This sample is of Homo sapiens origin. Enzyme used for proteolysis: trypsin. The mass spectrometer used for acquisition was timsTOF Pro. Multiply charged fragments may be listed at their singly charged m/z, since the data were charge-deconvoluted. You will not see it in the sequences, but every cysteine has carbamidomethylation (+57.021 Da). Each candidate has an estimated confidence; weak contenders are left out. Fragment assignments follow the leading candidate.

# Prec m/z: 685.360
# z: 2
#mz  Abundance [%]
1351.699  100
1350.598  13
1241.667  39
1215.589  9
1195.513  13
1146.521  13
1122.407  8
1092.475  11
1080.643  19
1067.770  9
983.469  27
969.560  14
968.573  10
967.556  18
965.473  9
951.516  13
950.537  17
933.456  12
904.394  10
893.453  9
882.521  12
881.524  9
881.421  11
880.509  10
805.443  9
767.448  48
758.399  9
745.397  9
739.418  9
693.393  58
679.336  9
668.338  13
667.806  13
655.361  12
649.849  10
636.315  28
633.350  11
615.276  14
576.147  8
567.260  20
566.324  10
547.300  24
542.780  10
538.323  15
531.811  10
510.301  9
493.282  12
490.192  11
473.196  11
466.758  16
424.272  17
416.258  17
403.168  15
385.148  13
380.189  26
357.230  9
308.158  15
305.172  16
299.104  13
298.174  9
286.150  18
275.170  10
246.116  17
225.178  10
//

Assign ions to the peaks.
275.170 y2 +QK, 767.448 y6, 880.509 y7 +I, 967.556 y8 +S, 1080.643 y9 +L, 403.168 b3 +ECL, 490.192 b4 +S, 950.537 y8-NH3, 531.811 y9-H2O²⁺, 385.148 b3-H2O

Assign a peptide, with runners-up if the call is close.
ECLSILHEIQK (98%)

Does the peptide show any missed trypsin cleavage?
No missed sites.

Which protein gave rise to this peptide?
Tetratricopeptide repeat protein 39B (TTC39B, Q5VTQ0), residues 276 to 286.